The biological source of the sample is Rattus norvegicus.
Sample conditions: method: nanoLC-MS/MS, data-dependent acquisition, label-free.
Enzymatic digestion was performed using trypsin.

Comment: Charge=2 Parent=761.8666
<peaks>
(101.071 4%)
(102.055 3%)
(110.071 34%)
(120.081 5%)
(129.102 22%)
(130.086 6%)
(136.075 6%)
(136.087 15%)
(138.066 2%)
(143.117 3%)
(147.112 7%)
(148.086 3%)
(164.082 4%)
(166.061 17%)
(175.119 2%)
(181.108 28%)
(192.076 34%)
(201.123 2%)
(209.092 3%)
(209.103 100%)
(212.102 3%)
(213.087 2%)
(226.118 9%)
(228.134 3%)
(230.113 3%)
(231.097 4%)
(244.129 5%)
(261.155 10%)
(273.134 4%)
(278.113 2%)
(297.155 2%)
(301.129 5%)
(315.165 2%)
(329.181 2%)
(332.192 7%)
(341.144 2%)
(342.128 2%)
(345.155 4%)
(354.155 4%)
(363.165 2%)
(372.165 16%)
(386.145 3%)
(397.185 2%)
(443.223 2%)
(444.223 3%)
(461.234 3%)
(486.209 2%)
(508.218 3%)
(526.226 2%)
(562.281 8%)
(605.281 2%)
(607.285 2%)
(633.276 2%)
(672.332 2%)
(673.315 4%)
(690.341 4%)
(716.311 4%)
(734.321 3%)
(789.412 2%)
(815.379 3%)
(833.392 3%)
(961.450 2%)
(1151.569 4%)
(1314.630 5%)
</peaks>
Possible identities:
- AHYGGFTVQTEANK	99%
Modified residues: none; Molecular formula: C67H99N19O22; Precursor mass error: -1.7 ppm; Bonds covered: 11 of 13; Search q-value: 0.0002; Protein's organism: Rattus norvegicus; Residues the ladder does not order: A1-H2
Peak identities: 147.112 y1 +K, 261.155 y2 +N, 332.192 y3 +A, 461.234 y4 +E, 562.281 y5 +T, 690.341 y6 +Q, 789.412 y7 +V, 1151.569 y11, 1314.630 y12 +Y, 209.103 b2 +AH, 372.165 b3 +Y, 486.209 b5 +GG, 633.276 b6 +F, 734.321 b7 +T, 833.392 b8 +V, 961.450 b9 +Q, 129.102 y1-H2O, 130.086 y1-NH3, 244.129 y2-NH3, 315.165 y3-NH3, 443.223 y4-H2O, 672.332 y6-H2O, 673.315 y6-NH3, 354.155 b3-H2O, 716.311 b7-H2O, 815.379 b8-H2O, 181.108 a2, 605.281 a6, 201.123 TV internal, 212.102 QT-H2O internal, 213.087 TE-H2O internal, 228.134 VQ internal, 230.113 QT internal, 231.097 TE internal, 273.134 HY-CO internal, 278.113 YGG internal, 301.129 HY internal, 329.181 TVQ internal, 363.165 GGFT internal, 101.071 imm(Q), 102.055 imm(E), 110.071 imm(H), 120.081 imm(F), 136.075 imm(Y)